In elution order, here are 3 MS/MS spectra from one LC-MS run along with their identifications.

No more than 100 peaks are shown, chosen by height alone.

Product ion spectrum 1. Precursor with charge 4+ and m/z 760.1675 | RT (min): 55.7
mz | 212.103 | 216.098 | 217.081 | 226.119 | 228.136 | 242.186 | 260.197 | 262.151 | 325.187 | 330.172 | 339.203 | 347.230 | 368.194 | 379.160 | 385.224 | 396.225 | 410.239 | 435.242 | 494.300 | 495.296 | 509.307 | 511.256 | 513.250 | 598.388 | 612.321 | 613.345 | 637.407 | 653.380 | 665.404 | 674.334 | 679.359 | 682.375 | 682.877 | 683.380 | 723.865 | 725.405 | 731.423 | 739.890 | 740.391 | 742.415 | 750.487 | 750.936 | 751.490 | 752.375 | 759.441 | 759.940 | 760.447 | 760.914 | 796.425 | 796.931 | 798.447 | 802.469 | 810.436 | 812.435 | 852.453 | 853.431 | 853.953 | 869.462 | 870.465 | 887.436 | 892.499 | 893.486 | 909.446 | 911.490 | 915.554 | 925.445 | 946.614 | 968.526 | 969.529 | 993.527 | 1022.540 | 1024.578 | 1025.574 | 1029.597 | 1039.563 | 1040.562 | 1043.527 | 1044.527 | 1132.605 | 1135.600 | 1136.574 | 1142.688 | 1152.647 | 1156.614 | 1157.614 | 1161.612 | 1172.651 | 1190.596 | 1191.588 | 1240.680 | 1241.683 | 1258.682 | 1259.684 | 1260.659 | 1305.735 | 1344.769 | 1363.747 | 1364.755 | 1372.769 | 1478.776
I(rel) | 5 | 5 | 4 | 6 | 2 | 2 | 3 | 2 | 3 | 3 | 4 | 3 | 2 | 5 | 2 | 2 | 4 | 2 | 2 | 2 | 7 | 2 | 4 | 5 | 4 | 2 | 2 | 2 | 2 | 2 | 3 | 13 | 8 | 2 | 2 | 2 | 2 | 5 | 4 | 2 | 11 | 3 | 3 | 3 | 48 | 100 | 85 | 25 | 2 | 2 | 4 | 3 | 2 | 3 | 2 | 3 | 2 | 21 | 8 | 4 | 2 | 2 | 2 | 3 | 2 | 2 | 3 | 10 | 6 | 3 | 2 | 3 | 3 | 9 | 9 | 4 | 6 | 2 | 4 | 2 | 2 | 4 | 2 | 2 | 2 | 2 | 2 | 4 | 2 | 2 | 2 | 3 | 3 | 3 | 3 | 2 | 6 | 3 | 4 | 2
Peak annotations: y2 at 262.151 | y4 at 513.250 | y5 at 612.321 | y6 at 725.405 | y7 at 812.435 | y8 at 869.462 | y9 at 968.526 | y10 at 1039.563 | y11 at 1152.647 | y13 at 1363.747 | y13(2+) at 682.375 | y14 at 1478.776 | y14(2+) at 739.890 | y15(2+) at 796.425 | b2 at 242.186 | b7 at 750.487 | b9 at 946.614 | y10-NH3 at 1022.540 | AVG internal at 228.136 | PNL internal at 325.187 | PQL internal at 339.203 | PVGN internal at 368.194 | PNLA internal at 396.225 | PQLA internal at 410.239 | PNLAV internal at 495.296 | PQLAV internal at 509.307 | y13(2+) isotope at 682.877 | y13(2+) 2nd isotope at 683.380 | y14(2+) isotope at 740.391 | b7 isotope at 751.490 | y15(2+) isotope at 796.931 | y8 isotope at 870.465 | y9 isotope at 969.529 | y10 isotope at 1040.562 | y13 isotope at 1364.755
Interpretation: IKPQLAVPVGNTNNIDPNLAVGSLVNHSR (99%)
Theoretical neutral mass: 3036.6469 Da
Order not shown by the fragments: I1-K2, P3-V7, P8-V9, G10-N14, P17-N18, N26-H27, S28-R29
Probably co-isolated: SRLPENITLFSLK (2+), giving y2 at 260.197 | y3 at 347.230 | y4 at 494.300 | b8 at 911.490 | b9 at 1024.578 | b11 at 1258.682

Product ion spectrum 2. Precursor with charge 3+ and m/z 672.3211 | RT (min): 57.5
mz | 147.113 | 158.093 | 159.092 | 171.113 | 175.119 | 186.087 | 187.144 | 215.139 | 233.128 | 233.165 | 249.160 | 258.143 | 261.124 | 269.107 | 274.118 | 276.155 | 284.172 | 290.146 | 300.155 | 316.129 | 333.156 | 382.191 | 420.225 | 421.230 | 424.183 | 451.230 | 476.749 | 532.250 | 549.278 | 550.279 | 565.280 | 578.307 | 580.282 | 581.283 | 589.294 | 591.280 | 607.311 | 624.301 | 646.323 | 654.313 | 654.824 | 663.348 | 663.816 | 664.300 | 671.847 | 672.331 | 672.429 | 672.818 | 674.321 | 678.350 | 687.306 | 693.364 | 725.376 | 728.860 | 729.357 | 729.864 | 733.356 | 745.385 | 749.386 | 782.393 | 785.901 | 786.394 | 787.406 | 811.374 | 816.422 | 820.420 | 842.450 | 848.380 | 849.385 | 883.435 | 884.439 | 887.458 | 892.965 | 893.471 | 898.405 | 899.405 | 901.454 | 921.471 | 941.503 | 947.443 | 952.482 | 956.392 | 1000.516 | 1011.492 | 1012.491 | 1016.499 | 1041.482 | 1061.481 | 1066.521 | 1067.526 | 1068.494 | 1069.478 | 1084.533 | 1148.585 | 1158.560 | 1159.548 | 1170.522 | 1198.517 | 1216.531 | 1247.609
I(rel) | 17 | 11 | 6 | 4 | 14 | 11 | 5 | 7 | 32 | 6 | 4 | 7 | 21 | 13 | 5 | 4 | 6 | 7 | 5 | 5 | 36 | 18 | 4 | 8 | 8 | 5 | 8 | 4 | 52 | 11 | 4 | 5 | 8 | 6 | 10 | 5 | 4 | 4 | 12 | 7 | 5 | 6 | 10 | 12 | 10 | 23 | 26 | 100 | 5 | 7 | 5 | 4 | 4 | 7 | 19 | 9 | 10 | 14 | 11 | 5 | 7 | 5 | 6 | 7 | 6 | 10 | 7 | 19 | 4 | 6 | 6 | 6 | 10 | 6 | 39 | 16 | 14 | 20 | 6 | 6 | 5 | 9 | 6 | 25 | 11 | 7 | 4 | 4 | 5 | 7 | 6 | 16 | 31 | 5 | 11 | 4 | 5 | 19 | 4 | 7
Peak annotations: y1 at 147.113 | y4 at 420.225 | y5 at 549.278 | y6 at 646.323 | y7 at 733.356 | y8 at 848.380 | y9 at 947.443 | b2 at 269.107 | b3 at 382.191 | b5 at 578.307 | b6 at 725.376 | b7 at 782.393 | b10 at 1068.494 | y2-NH3 at 261.124 | y5-NH3 at 532.250 | y12-NH3 at 1216.531 | y5 isotope at 550.279 | y8 isotope at 849.385
Interpretation: MHIPVFGNGDVDSPEAAMK (90%)
Theoretical neutral mass: 2013.9288 Da
Order not shown by the fragments: M1-H2, P4-V5, N8-D10, A16-M18
Probably co-isolated: RPFTDGLNVEAAGVALDDR (3+), giving y1 at 175.119 | y2 at 290.146 | y5 at 589.294 | b6 at 674.321 | y7 at 745.385 | b7 at 787.406 | y8 at 816.422 | y9 at 887.458 | b8 at 901.454 | b9 at 1000.516 | y10 at 1016.499

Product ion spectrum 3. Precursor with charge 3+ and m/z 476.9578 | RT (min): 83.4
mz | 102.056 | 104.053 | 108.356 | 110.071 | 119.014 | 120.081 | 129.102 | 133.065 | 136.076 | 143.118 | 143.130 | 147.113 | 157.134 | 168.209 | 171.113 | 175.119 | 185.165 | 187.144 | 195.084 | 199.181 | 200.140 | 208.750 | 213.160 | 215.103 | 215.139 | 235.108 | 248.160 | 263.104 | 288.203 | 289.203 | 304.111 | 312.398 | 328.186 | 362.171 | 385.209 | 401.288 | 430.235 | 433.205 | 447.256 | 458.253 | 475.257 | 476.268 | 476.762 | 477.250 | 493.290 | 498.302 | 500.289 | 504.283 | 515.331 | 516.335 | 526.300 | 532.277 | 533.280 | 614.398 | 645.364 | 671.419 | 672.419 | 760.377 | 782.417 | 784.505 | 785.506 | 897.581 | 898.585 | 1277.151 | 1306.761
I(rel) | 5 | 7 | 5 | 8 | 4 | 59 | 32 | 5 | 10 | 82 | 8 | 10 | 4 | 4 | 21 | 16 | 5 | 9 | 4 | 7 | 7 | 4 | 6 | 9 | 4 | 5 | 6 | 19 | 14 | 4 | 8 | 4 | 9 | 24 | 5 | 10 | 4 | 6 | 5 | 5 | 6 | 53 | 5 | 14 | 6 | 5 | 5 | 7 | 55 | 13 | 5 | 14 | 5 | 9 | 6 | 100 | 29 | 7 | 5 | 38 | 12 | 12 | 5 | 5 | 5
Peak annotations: y1 at 175.119 | y2 at 288.203 | y3 at 401.288 | y4 at 515.331 | y5 at 614.398 | y6 at 671.419 | y7 at 784.505 | y8 at 897.581 | b2 at 171.113 | b4 at 433.205 | b5 at 532.277 | b6 at 645.364 | y4-NH3 at 498.302 | a2 at 143.118 | a5 at 504.283 | VL-CO internal at 185.165 | VL internal at 213.160 | DV internal at 215.103 | FD-CO internal at 235.108 | FD internal at 263.104 | DVL internal at 328.186 | FDV internal at 362.171 | IFDV internal at 475.257 | F immonium at 120.081 | y4 isotope at 516.335 | b5 isotope at 533.280 | y6 isotope at 672.419 | y7 isotope at 785.506 | y8 isotope at 898.585
Interpretation: GIFDVLIGVNLLR (99%)
Theoretical neutral mass: 1427.8500 Da
Order not shown by the fragments: G1-I2, F3-D4

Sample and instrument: The sample under study is from Maribacter sp. MAR_2009_72. Cells pelleted, bead-beating lysis, short SDS-PAGE run, in-gel trypsin digestion, C18 desalting; EASY-nLC 1200 with self-packed C18 column, 85 min gradient, Q Exactive HF data-dependent top 15 acquisition, label-free quantification. Recorded for this sample: strain: MAR_2009_72 (DSM 29384); material: cells; medium: HaHa_100V with 0.3 g/L casamino acids; treatment: galactose; dose: 2 g/L; time: harvest at OD600 0.25. Enzymatic digestion was performed using trypsin. MS instrument: Q Exactive HF | fragmentation: HCD.